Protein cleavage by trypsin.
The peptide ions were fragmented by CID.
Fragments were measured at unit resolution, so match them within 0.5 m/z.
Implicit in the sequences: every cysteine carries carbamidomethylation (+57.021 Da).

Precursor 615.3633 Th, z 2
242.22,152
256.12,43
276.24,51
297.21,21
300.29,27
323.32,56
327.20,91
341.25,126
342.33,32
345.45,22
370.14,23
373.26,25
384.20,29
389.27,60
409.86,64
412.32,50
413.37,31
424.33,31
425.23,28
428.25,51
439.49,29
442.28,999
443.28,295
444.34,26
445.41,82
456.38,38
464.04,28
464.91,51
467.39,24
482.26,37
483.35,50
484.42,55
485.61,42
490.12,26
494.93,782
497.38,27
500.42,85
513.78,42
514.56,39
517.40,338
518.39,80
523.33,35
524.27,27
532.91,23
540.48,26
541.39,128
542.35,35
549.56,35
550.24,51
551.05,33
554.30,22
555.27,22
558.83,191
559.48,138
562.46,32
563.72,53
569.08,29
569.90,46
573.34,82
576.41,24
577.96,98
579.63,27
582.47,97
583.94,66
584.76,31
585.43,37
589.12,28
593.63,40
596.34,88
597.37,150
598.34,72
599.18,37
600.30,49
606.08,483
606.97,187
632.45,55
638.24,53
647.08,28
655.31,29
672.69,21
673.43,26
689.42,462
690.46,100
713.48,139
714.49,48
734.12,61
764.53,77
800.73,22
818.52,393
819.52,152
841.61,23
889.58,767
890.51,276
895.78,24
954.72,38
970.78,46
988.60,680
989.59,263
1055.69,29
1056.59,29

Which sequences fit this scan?
1) LKVAEGDKITR, confident

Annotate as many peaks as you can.
276.24 is y2; 389.27 is y3; 517.40 is y4; 632.45 is y5; 689.42 is y6; 818.52 is y7; 889.58 is y8; 445.41 is y8²⁺; 988.60 is y9; 494.93 is y9²⁺; 558.83 is y10²⁺; 242.22 is b2; 341.25 is b3; 412.32 is b4; 541.39 is b5; 713.48 is b7; 841.61 is b8; 1055.69 is b10; 500.42 is y4-NH3; 323.32 is b3-H2O; 523.33 is b5-H2O; 606.08 is parent-H2O²⁺; 518.39 is y4 iso1; 542.35 is b5 iso1; 690.46 is y6 iso1; 714.49 is b7 iso1; 819.52 is y7 iso1; 890.51 is y8 iso1; 989.59 is y9 iso1

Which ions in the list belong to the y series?
y2, y3, y4, y5, y6, y7, y8, y9 and y10.

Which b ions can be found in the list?
b2, b3, b4, b5, b7, b8 and b10.

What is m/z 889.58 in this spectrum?
The peak at m/z 889.58 comes from y8, that is, the last 8 residues (AEGDKITR), charge 1+.

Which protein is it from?
DNA-directed RNA polymerase subunit beta' (rpoC, P37871), residues 1010 to 1020.